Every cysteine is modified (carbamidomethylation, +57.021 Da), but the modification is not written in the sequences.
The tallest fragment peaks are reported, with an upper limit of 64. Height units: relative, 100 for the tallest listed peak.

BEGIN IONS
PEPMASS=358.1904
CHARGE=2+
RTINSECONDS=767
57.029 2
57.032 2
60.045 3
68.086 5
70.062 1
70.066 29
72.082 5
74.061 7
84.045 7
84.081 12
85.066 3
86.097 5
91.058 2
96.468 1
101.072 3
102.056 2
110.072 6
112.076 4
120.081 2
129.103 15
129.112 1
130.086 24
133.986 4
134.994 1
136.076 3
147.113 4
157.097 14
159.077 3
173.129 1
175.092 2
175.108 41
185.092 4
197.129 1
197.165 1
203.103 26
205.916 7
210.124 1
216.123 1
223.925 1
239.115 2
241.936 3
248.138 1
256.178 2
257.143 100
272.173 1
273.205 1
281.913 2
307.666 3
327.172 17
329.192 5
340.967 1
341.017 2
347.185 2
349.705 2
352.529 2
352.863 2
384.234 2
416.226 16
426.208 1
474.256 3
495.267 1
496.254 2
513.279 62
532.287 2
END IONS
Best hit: TTPSGPR (0.98)
PTMs: none
Molecular formula: C29H50N10O11
Monoisotopic mass: 714.3661 Da
Mass error: +0.3 ppm
Observed mass: 714.366 Da
Residues whose order the peaks leave open: P6-R7
Annotation:
  272.173 y2+ +PR
  329.192 y3+ +G
  416.226 y4+ +S
  513.279 y5+ +P
  257.143 y5++
  307.666 y6++ +T
  203.103 b2+ +TT
  495.267 y5-H2O+
  496.254 y5-NH3+
  248.138 y5-H2O++
  185.092 b2-H2O+
  74.061 a1+
  175.108 a2+
  60.045 immonium S
  70.066 immonium P

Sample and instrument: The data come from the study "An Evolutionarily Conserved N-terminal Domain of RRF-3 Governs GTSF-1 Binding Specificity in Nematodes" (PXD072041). Organisms in this study: Caenorhabditis briggsae and Pristionchus pacificus. The sample: material: whole animals (gravid adults); genotype: wild type; treatment: IgG control (rabbit IgG); time: adult; extract: immunoprecipitation. Enzyme used for proteolysis: trypsin. Note that the data were acquired on Q Exactive Plus with HCD fragmentation.